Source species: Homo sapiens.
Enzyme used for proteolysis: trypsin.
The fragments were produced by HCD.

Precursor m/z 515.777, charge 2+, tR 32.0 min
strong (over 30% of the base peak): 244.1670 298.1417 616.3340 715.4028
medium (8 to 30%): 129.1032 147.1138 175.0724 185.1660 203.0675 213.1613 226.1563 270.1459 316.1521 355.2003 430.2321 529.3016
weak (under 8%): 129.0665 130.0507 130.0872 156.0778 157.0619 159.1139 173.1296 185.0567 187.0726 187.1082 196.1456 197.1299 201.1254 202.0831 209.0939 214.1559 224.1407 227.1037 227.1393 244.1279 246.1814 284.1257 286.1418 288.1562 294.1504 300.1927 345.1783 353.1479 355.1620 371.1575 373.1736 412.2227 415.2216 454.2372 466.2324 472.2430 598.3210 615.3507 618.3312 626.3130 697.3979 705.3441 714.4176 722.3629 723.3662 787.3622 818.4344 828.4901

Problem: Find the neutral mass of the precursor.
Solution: A neutral mass of 1029.539 Da follows from (m/z − 1.00728) × 2.

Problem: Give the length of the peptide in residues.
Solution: A total of 10 residues.

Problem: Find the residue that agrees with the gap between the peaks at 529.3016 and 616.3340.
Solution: Gap of 87.0324 observed, consistent with residue mass 87.0320 for serine (S).

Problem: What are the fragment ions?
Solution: 147.1138 y1 +K; 244.1670 y2 +P; 430.2321 y4 +GQ(deam); 529.3016 y5 +V; 616.3340 y6 +S; 715.4028 y7 +V; 828.4901 y8 +I; 203.0675 b2 +DS; 316.1521 b3 +I; 415.2216 b4 +V; 129.1032 y1-H2O; 130.0872 y1-NH3; 226.1563 y2-H2O; 227.1393 y2-NH3; 355.2003 y3-H2O; 412.2227 y4-H2O; 598.3210 y6-H2O; 697.3979 y7-H2O; 185.0567 b2-H2O; 298.1417 b3-H2O; 175.0724 a2; 288.1562 a3; 159.1139 int(VS-CO); 173.1296 int(SI-CO); 185.1660 int(IV-CO); 187.0726 int(GQ(deam)); 187.1082 int(VS); 201.1254 int(SI); 213.1613 int(IV); 227.1037 int(Q(deam)P); 284.1257 int(GQ(deam)P); 286.1418 int(VGQ(deam)); 300.1927 int(SIV); 373.1736 int(SVGQ(deam))

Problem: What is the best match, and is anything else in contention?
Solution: DSIVSVGQ(deam)PK [99%]

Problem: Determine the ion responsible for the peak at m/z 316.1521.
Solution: You are looking at b3 at m/z 316.1521, which corresponds to the first 3 residues (DSI), charge 1+.

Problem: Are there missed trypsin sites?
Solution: No.

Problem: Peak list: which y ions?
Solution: y1, y2, y4, y5, y6, y7 and y8.

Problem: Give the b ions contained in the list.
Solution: b2, b3 and b4.